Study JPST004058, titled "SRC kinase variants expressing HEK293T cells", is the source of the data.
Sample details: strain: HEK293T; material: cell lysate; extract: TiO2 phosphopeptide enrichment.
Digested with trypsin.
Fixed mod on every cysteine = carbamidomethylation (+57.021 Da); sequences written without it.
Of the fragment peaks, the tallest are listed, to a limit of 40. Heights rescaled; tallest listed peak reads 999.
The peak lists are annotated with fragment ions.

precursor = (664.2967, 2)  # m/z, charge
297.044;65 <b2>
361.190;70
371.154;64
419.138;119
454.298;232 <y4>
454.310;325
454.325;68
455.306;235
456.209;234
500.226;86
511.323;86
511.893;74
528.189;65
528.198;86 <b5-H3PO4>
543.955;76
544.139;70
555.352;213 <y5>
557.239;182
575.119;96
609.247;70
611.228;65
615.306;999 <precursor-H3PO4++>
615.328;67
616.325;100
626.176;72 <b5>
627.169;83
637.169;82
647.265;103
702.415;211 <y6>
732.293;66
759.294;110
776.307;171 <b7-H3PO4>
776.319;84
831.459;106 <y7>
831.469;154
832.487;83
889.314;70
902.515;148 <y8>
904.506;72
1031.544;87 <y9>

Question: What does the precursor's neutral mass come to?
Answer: First m/z − 1.00728, then × 2: 1326.579 Da.

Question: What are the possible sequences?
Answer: S[+79.9663]EEAEFTPPLK
Certainty: confident, 99%
Close rivals: nothing close

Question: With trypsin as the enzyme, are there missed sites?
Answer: No missed sites.

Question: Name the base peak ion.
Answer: The peak at m/z 615.306 belongs to precursor-H3PO4++, i.e. the whole peptide after loss of phosphoric acid.

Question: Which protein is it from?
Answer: DNA-directed RNA polymerase I subunit RPA43 (POLR1F, Q3B726), residues 316 to 326.